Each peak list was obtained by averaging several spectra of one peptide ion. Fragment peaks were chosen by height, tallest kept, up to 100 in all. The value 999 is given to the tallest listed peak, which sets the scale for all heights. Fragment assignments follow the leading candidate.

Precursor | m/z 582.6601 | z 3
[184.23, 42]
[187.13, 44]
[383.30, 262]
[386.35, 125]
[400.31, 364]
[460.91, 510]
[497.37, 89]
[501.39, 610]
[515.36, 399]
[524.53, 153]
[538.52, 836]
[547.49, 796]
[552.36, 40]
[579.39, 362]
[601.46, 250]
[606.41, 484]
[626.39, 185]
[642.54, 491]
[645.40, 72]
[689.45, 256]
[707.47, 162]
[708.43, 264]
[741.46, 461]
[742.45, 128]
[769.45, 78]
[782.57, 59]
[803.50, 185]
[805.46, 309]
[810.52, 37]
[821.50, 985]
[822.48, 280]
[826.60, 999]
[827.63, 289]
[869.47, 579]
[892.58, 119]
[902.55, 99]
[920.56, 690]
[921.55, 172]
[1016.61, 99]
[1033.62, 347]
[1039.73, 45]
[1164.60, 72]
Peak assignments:
| m/z | ion |
|---|---|
| 400.31 | y3 |
| 501.39 | y4 |
| 826.60 | y7 |
| 1039.73 | y9 |
| 606.41 | b6 |
| 707.47 | b7 |
| 821.50 | b8 |
| 920.56 | b9 |
| 460.91 | b9++ |
| 1033.62 | b10 |
| 383.30 | y3-NH3 |
| 689.45 | b7-H2O |
| 803.50 | b8-H2O |
| 902.55 | b9-H2O |
| 1016.61 | b10-NH3 |
| 892.58 | a9 |
| 822.48 | b8 M+1 |
| 827.63 | y7 M+1 |
| 921.55 | b9 M+1 |
Rank 1: HSQGPVTNVLIVTPQR (high, 90%)
Modified residues: none
Share of listed intensity explained: 54%
Bond coverage: 7 of 15

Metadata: In terms of species, the sample is from Zea mays. MS/MS fragmentation: HCD. Expect fragment mass errors of up to 0.5 m/z.